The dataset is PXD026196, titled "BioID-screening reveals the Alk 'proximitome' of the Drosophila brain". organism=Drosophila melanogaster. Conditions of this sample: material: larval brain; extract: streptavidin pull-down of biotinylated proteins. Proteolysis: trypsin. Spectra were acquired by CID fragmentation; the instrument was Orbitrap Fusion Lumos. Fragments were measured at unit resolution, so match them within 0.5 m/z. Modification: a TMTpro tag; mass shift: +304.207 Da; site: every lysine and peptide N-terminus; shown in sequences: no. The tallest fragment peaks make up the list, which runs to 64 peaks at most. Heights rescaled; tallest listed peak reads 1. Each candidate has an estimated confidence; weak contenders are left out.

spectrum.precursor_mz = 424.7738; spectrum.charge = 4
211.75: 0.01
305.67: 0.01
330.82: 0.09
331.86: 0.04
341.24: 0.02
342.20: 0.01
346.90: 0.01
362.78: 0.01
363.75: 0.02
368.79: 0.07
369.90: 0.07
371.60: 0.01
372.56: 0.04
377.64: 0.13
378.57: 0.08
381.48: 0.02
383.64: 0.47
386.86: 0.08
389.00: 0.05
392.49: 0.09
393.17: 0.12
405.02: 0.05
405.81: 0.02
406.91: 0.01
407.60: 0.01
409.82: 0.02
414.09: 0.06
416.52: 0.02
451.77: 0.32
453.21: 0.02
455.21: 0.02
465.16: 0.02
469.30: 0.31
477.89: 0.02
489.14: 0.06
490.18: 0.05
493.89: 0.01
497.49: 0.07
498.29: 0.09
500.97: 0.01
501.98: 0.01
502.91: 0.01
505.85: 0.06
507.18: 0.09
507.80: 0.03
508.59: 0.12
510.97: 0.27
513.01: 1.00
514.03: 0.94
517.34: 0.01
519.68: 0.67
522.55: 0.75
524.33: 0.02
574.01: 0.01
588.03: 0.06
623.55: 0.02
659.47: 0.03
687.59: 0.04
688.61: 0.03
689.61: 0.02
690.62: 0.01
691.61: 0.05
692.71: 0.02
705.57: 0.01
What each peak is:
y2 +AK 522.55
y3 +H 659.47
b3^2+ +KAQ 469.30
b4^2+ +T 519.68
b5^2+ +H 588.03
b5^3+ 392.49
Putative peptide: KAQTHAK
Probability correct: 0.90
Modifications: only the fixed ones | Theoretical neutral mass: 1695.0613 Da | Error: +2.8 ppm | Explained intensity: 28% | Backbone bonds with an ion: 3 of 6 | Protein: Large ribosomal subunit protein eL36 (RpL36, P49630) | Neutral mass: 1695.066 Da | Order not fixed by the main ion series: K1-Q3, A6-K7